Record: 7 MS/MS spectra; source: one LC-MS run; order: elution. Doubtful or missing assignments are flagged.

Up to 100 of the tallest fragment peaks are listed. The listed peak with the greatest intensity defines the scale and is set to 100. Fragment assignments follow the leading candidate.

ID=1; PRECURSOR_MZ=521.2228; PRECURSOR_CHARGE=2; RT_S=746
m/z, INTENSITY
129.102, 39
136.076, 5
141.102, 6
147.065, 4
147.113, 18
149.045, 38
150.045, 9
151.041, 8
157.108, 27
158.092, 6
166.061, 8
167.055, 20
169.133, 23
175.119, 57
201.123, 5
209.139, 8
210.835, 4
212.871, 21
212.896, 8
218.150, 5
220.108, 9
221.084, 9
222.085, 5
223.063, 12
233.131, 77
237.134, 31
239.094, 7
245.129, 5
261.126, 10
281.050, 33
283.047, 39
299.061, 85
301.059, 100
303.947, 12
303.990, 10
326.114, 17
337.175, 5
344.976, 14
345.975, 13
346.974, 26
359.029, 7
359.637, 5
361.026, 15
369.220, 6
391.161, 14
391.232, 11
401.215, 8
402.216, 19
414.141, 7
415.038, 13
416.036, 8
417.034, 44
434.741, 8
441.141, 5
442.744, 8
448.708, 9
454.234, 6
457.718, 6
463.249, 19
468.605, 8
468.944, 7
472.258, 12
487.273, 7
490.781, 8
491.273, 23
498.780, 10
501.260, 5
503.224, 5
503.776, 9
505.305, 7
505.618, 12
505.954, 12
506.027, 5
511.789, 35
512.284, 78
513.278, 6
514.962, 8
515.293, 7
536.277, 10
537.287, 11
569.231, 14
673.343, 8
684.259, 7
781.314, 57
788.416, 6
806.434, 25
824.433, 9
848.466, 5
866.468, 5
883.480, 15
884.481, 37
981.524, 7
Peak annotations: [(175.119, "y1"), (326.114, "y2"), (441.141, "y3"), (569.231, "y4"), (684.259, "y5"), (781.314, "y6"), (391.161, "y6++"), (261.126, "b2"), (157.108, "y1-H2O"), (158.092, "y1-NH3"), (233.131, "a2")]
Match: M(ox)LPDKDC(triox)R, 90%
Formula: C39H68N12O17S2 | Theoretical neutral mass: 1040.4267 Da | Intensity explained: 19% | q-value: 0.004 | Precursor neutral mass: 1040.431 Da | Residues whose order the peaks leave open: M1-L2

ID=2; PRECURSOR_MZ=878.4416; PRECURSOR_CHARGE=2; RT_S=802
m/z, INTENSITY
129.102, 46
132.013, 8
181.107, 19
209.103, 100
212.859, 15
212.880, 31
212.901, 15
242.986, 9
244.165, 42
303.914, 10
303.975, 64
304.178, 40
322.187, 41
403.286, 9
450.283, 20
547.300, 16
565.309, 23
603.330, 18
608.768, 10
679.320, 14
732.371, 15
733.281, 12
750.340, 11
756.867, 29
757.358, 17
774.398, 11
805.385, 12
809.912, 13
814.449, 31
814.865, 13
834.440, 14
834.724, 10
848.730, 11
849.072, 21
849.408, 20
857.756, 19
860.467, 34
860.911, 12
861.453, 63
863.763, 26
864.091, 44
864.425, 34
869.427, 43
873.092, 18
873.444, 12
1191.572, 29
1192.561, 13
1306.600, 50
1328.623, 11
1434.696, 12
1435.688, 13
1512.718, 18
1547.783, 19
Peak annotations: [(244.165, "y2"), (1191.572, "y11"), (1306.600, "y12"), (1434.696, "y13"), (1547.783, "y14"), (774.398, "y14++"), (809.912, "y15++"), (209.103, "b2"), (322.187, "b3"), (450.283, "b4"), (565.309, "b5"), (1512.718, "b14"), (756.867, "b14++"), (805.385, "b15++"), (129.102, "y1-H2O"), (304.178, "b3-H2O"), (547.300, "b5-H2O"), (181.107, "a2"), (869.427, "precursor-H2O++"), (1435.688, "y13 M+1")]
Match: HALKN(deam)GDIC(cam)ETSGKPK, 90%
Formula: C73H122N22O26S | Theoretical neutral mass: 1754.8621 Da | Intensity explained: 47% | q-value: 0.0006 | Precursor neutral mass: 1754.869 Da | Residues whose order the peaks leave open: G6-K14

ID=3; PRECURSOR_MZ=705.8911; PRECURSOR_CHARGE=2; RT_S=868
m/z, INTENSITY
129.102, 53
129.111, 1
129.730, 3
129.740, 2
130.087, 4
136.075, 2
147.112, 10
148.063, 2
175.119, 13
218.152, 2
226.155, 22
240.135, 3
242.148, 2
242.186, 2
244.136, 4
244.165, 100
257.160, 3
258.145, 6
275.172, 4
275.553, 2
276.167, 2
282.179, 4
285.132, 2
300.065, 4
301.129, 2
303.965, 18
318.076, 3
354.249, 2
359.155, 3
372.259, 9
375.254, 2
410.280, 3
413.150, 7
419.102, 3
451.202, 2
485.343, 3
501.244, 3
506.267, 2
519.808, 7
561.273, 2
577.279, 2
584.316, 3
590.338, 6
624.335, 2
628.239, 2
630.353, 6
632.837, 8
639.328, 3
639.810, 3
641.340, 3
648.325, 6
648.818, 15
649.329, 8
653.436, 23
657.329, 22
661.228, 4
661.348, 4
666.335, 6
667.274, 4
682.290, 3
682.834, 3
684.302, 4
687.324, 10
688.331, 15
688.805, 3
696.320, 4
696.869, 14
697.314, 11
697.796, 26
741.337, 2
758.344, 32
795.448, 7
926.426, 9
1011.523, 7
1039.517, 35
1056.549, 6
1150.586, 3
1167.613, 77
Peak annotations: [(147.112, "y1"), (244.165, "y2"), (372.259, "y3"), (485.343, "y4"), (653.436, "y6"), (519.808, "y9++"), (258.145, "b3"), (758.344, "b7"), (926.426, "b9"), (1039.517, "b10"), (1167.613, "b11"), (584.316, "b11++"), (632.837, "b12++"), (129.102, "y1-H2O"), (130.087, "y1-NH3"), (226.155, "y2-H2O"), (354.249, "y3-H2O"), (240.135, "b3-H2O"), (1150.586, "b11-NH3"), (1011.523, "a10"), (242.186, "internal-LK"), (282.179, "internal-PAL")]
Match: LSGN(deam)NRDPALKPK, 85%; or LSGNN(deam)RDPALKPK, 15%
Localization is not certain.
Formula: C60H103N19O20 | Theoretical neutral mass: 1409.7627 Da | Intensity explained: 58% | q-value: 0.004 | Precursor neutral mass: 1409.768 Da | Residues whose order the peaks leave open: L1-G3, N5-D7, P8-A9

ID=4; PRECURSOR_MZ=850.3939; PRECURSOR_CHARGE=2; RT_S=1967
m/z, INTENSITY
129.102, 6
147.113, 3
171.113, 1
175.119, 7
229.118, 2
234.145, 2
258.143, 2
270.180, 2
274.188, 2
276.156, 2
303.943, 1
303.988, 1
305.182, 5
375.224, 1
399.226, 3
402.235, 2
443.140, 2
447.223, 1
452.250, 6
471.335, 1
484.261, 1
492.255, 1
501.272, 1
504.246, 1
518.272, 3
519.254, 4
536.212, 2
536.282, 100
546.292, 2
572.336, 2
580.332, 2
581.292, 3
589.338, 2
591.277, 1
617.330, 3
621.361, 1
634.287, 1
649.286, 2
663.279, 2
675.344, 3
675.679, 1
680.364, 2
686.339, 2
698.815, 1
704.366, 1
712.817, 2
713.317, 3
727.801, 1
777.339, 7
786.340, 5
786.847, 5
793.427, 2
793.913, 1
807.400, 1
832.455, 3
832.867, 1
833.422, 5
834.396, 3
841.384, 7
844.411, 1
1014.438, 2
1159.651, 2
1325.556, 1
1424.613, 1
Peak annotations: [(147.113, "y1"), (276.156, "y2"), (375.224, "y3"), (621.361, "y5"), (1014.438, "y8"), (786.340, "y13++"), (686.339, "b6"), (1325.556, "b11"), (663.279, "b11++"), (1424.613, "b12"), (712.817, "b12++"), (777.339, "b13++"), (129.102, "y1-H2O"), (258.143, "y2-H2O"), (727.801, "y12-H2O++"), (841.384, "precursor-H2O++"), (713.317, "b12++ M+1"), (786.847, "y13++ M+1")]
Match: KVEEAEPEEFVVEK and a calcium ion in place of two protons (+37.947 Da), position not fixed by the fragments, 40%; or none of these, 60%
Precursor neutral mass: 1698.773 Da

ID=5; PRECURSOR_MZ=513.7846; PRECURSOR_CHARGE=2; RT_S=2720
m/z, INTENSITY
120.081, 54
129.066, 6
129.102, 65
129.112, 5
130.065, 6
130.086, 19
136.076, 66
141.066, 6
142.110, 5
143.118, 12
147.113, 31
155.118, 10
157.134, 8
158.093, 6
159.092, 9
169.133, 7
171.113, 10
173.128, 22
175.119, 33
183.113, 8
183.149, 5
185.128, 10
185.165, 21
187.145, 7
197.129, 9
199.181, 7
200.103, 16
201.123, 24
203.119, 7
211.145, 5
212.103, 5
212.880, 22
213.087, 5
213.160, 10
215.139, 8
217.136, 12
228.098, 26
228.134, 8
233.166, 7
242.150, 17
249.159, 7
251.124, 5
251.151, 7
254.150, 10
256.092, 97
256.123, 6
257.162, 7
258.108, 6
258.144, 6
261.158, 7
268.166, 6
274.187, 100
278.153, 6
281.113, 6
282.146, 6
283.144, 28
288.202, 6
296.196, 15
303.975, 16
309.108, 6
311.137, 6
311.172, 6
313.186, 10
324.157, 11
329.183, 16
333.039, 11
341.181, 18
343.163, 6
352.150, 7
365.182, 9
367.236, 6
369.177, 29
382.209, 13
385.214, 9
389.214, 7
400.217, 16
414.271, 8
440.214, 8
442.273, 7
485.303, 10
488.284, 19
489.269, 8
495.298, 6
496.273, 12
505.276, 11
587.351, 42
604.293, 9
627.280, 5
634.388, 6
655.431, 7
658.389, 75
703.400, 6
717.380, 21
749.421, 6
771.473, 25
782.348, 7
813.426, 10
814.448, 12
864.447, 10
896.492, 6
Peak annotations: [(175.119, "y1"), (274.187, "y2"), (389.214, "y3"), (488.284, "y4"), (587.351, "y5"), (658.389, "y6"), (771.473, "y7"), (141.066, "b1"), (256.092, "b2"), (369.177, "b3"), (440.214, "b4"), (158.093, "y1-NH3"), (257.162, "y2-NH3"), (352.150, "b3-NH3"), (228.098, "a2"), (341.181, "a3"), (129.112, "immonium R")]
Match: (+26)-NDLAVVDVR, 85%; or none of these, 15%
Theoretical neutral mass: 1025.5506 Da | Intensity explained: 34% | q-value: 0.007 | Precursor neutral mass: 1025.555 Da | Residues whose order the peaks leave open: none

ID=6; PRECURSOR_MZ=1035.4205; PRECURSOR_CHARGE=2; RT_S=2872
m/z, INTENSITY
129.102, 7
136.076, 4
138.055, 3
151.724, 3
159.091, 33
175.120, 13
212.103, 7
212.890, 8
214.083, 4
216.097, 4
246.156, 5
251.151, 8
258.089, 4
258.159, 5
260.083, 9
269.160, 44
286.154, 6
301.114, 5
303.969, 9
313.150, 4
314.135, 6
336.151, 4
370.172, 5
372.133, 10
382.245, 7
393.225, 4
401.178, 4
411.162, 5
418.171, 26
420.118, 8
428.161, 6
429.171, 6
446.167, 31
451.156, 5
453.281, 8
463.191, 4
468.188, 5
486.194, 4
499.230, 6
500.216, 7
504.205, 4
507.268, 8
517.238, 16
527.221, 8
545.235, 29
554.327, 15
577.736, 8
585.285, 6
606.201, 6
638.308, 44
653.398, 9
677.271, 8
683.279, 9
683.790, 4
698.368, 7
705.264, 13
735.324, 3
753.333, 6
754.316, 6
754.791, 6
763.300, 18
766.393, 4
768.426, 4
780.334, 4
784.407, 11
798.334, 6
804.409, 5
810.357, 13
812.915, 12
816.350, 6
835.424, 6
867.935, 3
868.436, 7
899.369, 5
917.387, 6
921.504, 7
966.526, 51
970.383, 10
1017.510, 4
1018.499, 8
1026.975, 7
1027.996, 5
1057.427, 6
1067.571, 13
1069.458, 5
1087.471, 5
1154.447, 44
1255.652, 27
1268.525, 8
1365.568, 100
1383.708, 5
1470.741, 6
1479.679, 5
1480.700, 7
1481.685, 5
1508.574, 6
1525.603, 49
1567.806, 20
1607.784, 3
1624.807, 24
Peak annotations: [(175.120, "y1"), (246.156, "y2"), (393.225, "y3"), (507.268, "y4"), (638.308, "y5"), (753.333, "y6"), (810.357, "y7"), (970.383, "y8"), (1057.427, "y9"), (577.736, "y10++"), (1268.525, "y11"), (1365.568, "y12"), (683.279, "y12++"), (1525.603, "y13"), (763.300, "y13++"), (260.083, "b3"), (446.167, "b4"), (545.235, "b5"), (705.264, "b6"), (1508.574, "y13-NH3"), (754.791, "y13-NH3++"), (428.161, "b4-H2O"), (527.221, "b5-H2O"), (418.171, "a4"), (517.238, "a5"), (677.271, "a6"), (212.103, "internal-PN"), (258.089, "internal-C(cam)P"), (258.159, "internal-WV-CO"), (286.154, "internal-WV"), (372.133, "internal-C(cam)PN"), (420.118, "internal-SC(cam)GN(deam)"), (159.091, "immonium W")]
Match: SGDWVC(cam)PNPSC(cam)GN(deam)MNFAR, 99%
Formula: C85H124N26O29S3 | Theoretical neutral mass: 2068.8190 Da | Intensity explained: 48% | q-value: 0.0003 | Precursor neutral mass: 2068.826 Da | Residues whose order the peaks leave open: S1-D3

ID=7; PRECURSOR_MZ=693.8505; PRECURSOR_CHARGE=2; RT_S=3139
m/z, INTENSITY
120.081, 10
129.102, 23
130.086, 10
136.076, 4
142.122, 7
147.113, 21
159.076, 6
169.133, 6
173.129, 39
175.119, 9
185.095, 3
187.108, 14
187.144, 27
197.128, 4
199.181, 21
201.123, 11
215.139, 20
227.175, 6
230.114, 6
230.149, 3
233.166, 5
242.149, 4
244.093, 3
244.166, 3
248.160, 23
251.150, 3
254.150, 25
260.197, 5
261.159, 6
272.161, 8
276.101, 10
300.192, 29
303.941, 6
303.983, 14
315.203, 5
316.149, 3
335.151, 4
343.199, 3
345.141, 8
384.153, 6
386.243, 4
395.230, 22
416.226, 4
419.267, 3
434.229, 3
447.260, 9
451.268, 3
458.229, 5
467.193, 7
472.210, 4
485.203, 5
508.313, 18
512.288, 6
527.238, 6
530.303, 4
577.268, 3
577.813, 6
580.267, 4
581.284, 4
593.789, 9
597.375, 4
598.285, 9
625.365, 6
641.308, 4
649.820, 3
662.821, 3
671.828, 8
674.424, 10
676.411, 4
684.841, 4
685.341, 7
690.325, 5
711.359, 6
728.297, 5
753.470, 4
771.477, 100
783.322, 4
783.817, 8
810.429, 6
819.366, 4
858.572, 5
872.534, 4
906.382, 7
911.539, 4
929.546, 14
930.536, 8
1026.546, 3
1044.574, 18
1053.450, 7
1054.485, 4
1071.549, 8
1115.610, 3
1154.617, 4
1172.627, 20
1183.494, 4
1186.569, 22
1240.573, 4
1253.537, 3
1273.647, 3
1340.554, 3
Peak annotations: [(147.113, "y1"), (527.238, "y5"), (711.359, "y7"), (810.429, "y8"), (1071.549, "y10"), (1186.569, "y11"), (593.789, "y11++"), (201.123, "b2"), (316.149, "b3"), (577.268, "b5"), (1240.573, "b12"), (129.102, "y1-H2O"), (130.086, "y1-NH3"), (173.129, "a2"), (684.841, "precursor-H2O++"), (685.341, "precursor-NH3++"), (120.081, "immonium F")]
Match: TVDNFVALATGEK with a sodium ion in place of a proton (+21.982 Da); the site is not settled, 90%
Precursor neutral mass: 1385.686 Da

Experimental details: Sample origin: Homo sapiens. Cells lysed in 8 M urea, reduced, alkylated with iodoacetamide, trypsin digested, C18 desalted; nanoLC on C18 column, Q Exactive HF-X, positive DDA top 40 HCD, m/z 350-1500, label-free. Sample details: run type: blank. Proteins were proteolysed with trypsin. Fragmentation: HCD.